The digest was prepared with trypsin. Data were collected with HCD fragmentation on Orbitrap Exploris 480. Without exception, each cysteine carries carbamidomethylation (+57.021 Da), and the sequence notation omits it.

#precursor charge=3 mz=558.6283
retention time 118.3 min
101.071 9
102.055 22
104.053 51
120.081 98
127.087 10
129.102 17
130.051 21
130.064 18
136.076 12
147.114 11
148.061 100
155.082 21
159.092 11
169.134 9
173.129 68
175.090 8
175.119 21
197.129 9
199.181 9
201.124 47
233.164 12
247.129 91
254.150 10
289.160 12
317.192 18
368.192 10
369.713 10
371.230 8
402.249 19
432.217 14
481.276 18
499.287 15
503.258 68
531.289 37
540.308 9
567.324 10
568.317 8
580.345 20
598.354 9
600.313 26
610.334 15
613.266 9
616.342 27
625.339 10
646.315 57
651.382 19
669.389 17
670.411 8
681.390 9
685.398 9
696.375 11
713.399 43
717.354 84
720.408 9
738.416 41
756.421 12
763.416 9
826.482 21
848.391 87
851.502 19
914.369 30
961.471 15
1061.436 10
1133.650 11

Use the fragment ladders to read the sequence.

Precursor at m/z 558.6283 and 3+, hence neutral mass 1672.863 Da.

For the y series, read from the C-terminus and start from water plus a proton (19.018):
y1 175.119: +156.101 = R
y2 289.160: +114.041 = N
y3 402.249: +113.089 = L/I
y4 531.289: +129.040 = E
y5 646.315: +115.026 = D
y6 717.354: +71.039 = A
y7 848.391: +131.037 = M
y8 961.471: +113.080 = L/I
From: last y ion; to: whole peptide (MH+); difference: 712.40 = an open gap

The b series goes from the N-terminus, and its starting value is a proton (1.007):
b2 155.082: +154.075 = maybe G + P; order not shown
b3 254.150: +99.068 = V
b 600.313: +346.163 = an open gap
b 713.399: +113.086 = L/I
b 826.482: +113.083 = L/I

These steps get as far as (154.075 Da)V(346.163 Da)LLMADELNR, leaving the gaps open. Leu and Ile weigh the same, so both are written L.

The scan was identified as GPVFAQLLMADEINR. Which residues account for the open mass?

GP weighs 154.074, for the gap of 154.075.
FAQ weighs 346.164, for the gap of 346.163.
The peptide's calculated mass is 1672.861 Da.

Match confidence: 0.99
Fragment matches:
ion	m/z
F immonium	120.081
y(7)	848.391
y(6)	717.354
y(5)	646.315
M immonium	104.053
b(7)	713.399
y(4)	531.289
b(6)	600.313
E immonium	102.055
y(1)	175.119
b(8)	826.482
b(2)	155.082
y(3)	402.249
y(8)	961.471
y(2)	289.160
b(7)-NH3	696.375
a(2)	127.087
b(3)	254.150
Q immonium	101.071
Likely interfering peptide: TVGAGIVASIVE, charge 2, m/z 558.32; its peaks: y(1) 148.061, b(2) 201.124, y(2) 247.129, b(6) 499.287, b(7) 598.354, b(8) 669.389, b(9) 756.421